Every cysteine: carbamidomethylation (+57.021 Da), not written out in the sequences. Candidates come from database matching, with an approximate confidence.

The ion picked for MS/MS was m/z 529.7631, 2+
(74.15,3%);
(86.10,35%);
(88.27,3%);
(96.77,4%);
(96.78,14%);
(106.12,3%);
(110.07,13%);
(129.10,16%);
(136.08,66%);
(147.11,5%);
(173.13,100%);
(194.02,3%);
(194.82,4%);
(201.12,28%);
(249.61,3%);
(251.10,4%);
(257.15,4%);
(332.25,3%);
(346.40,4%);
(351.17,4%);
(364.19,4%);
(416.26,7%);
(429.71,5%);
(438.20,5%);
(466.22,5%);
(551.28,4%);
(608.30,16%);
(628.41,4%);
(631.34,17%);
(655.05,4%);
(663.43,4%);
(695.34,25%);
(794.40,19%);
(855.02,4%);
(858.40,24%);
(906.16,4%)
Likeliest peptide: SLYSGISGM(ox)K [very strong, 99%]
Modified residues: oxidation on M9
Elemental formula: C45H75N11O16S
Precursor mass error: +0.2 ppm
Cleavages seen: 7 of 9
Protein match: Flagellar basal-body rod protein FlgG (flgG, P23446)
Organism: Bacillus subtilis
Interpreted peaks: 147.11 is y1; 351.17 is y3; 438.20 is y4; 551.28 is y5; 608.30 is y6; 695.34 is y7; 858.40 is y8; 429.71 is y8++; 201.12 is b2; 364.19 is b3; 129.10 is y1-H2O; 631.34 is y7-CH4SO; 794.40 is y8-CH4SO; 173.13 is a2; 251.10 is internal-YS; 86.10 is imm L/I; 136.08 is imm Y

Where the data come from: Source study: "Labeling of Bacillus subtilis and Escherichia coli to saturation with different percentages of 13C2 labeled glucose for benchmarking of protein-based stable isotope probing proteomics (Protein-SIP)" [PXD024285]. Species listed for the study: Escherichia coli and Bacillus subtilis subsp. subtilis 6051-HGW. Sample details: strain: ATCC 6051; material: cells; medium: Bacillus minimal medium with glucose; treatment: glucose-2-13C labeling; dose: 0% 13C2 glucose (natural abundance). Digested with trypsin. Data were collected with HCD fragmentation on Q Exactive Plus.